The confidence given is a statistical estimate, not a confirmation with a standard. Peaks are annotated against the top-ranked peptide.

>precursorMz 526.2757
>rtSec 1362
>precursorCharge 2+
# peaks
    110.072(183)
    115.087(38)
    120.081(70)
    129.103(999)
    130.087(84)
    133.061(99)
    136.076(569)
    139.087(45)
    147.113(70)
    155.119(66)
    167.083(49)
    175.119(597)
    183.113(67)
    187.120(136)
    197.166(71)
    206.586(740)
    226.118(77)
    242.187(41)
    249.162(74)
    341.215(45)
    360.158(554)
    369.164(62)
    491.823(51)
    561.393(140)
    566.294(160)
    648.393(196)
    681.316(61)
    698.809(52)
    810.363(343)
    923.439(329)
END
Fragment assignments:
- 175.119: y1
- 566.294: y4
- 681.316: y5
- 810.363: y6
- 923.439: y7
- 242.187: b2
- 136.076: immonium Y
Potential peptides:
#1 KLEDYIDR, probability 99%
PTMs: none; Elemental formula: C46H74N12O16; Theoretical neutral mass: 1050.5346 Da; Explained intensity: 35%; Bond coverage: 5 of 7; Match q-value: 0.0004; Source protein: C/D box methylation guide ribonucleoprotein complex aNOP56 subunit (PFDSM3638_00225, A0A5C0XN18); Protein's organism: Pyrococcus furiosus; Residues whose order the peaks leave open: Y5-D7

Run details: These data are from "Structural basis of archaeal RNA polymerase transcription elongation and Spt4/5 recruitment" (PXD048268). organism=Pyrococcus furiosus. Sample conditions: material: His-tag affinity eluate from cell lysate; genotype: His-tagged rpoD (RNA polymerase subunit D); treatment: pulldown bait: His-tagged RNA polymerase; time: 12 hours growth; medium: half-strength SME with yeast extract, peptone, pyruvate; setting: 95 °C, anaerobic. The digest was prepared with trypsin. Mass spectrometer used: Q Exactive HF.